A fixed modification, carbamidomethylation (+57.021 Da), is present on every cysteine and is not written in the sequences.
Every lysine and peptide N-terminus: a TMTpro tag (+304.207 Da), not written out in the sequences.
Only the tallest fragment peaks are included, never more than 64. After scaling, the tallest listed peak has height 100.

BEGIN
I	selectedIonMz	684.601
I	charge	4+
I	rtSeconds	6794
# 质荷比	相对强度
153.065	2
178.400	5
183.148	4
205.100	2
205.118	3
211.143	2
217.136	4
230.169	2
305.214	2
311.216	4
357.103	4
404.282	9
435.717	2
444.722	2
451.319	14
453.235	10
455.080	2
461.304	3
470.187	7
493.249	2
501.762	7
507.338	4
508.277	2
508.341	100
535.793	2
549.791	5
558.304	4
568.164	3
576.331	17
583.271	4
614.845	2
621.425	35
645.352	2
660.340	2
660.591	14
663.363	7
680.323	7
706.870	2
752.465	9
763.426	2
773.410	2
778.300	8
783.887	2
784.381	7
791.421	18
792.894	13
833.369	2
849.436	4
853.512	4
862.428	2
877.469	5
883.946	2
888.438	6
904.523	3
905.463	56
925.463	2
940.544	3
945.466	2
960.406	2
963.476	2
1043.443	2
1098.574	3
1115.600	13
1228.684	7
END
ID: VGDSQNPLLS[+79.9663]DGDLSTMIGK
Match probability: 99%
Lower-ranked matches: none
Mods: phosphorylation on S10
Share of listed intensity explained: 67%
Bonds covered: 14 of 19
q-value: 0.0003
Source protein: Transcription initiation factor IIB (GTF2B, Q00403)
Protein's organism: Homo sapiens
Order not shown by the fragments: P7-L8, S10-L14
Ions assigned: 183.148 -> internal PL-CO | 211.143 -> internal PL | 305.214 -> whole tag | 311.216 -> y3++ | 404.282 -> b1 | 451.319 -> y1 | 455.080 -> internal S[+79.9663]DGD | 461.304 -> b2 | 508.341 -> y2 | 576.331 -> b3 | 621.425 -> y3 | 645.352 -> b4-H2O | 663.363 -> b4 | 752.465 -> y4 | 763.426 -> a5 | 773.410 -> b5-H2O | 791.421 -> b5 | 853.512 -> y5 | 877.469 -> a6 | 888.438 -> b6-NH3 | 905.463 -> b6 | 940.544 -> y6 | 1098.574 -> b8-NH3 | 1115.600 -> b8 | 1228.684 -> b9

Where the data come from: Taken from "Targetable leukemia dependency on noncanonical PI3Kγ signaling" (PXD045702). The sample is from Homo sapiens. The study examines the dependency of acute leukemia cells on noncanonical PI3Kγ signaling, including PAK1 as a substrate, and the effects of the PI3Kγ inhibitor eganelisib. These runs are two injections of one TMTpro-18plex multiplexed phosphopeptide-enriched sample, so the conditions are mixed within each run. Experimental condition: extract: phosphopeptide enrichment (Fe-NTA). The proteins had been digested by trypsin. For these measurements the instrument was Orbitrap Fusion Lumos and fragmentation was done by HCD.